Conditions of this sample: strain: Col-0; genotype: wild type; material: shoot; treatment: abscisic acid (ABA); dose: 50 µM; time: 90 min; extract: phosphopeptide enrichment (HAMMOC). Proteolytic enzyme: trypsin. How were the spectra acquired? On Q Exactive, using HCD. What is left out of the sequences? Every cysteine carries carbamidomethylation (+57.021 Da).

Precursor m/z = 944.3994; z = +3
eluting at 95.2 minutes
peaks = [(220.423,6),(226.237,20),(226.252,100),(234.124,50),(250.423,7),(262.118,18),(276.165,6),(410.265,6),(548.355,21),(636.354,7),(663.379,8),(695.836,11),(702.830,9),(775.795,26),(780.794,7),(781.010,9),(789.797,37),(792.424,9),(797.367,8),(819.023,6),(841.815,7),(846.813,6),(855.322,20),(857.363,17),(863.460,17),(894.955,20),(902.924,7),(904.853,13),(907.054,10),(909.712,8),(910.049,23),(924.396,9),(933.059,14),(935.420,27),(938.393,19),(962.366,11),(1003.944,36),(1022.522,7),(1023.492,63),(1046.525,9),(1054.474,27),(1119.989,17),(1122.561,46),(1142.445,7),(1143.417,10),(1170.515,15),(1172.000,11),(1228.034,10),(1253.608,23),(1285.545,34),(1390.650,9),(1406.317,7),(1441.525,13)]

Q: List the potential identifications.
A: NFDDTMTHGGYSDHMVCAEDFIIR - secure

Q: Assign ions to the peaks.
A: y4 = 548.36, y5 = 663.38, y6 = 792.42, y7 = 863.46, y8 = 1023.49, y9 = 1122.56, y10 = 1253.61, y11 = 1390.65, y11++ = 695.84, y16++ = 935.42, y17++ = 1003.94, y18++ = 1054.47, y19++ = 1119.99, y20++ = 1170.52, y21++ = 1228.03, y21+++ = 819.02, y22++ = 1285.55, y22+++ = 857.36, b2 = 262.12, b8 = 962.37, b13 = 1441.53, b14++ = 789.80, b15++ = 855.32, b16++ = 904.85, b14-H2O++ = 780.79, b15-NH3++ = 846.81, a2 = 234.12, precursor-H2O+++ = 938.39